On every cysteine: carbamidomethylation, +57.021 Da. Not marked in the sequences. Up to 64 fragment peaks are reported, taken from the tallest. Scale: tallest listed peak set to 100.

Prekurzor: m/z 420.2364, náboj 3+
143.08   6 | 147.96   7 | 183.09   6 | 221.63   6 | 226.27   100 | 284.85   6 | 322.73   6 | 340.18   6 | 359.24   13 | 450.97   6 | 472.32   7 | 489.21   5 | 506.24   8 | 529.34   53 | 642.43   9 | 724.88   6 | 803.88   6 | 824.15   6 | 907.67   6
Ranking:
1. AAQAM[Oxidation]QLGLALR (near certain, 99%)
PTMs: oxidation on M5
Formula: C53H95N17O16S
Calculated mass: 1257.6863 Da
Intensity explained: 35%
Residues whose order the peaks leave open: Q3-M5, A10-R12
Peak identities:
359.24 → y(3) +ALR
472.32 → y(4) +L
529.34 → y(5) +G
642.43 → y(6) +L
143.08 → b(2) +AA
489.21 → b(5) +QAM[Oxidation]

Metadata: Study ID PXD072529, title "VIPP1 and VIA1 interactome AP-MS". Organisms in this study: Synechocystis sp. PCC 6803 and Chlamydomonas reinhardtii. Recorded for this sample: extract: co-immunoprecipitation eluate, in-gel trypsin digest. Proteolytic enzyme: trypsin. Fragmented using HCD.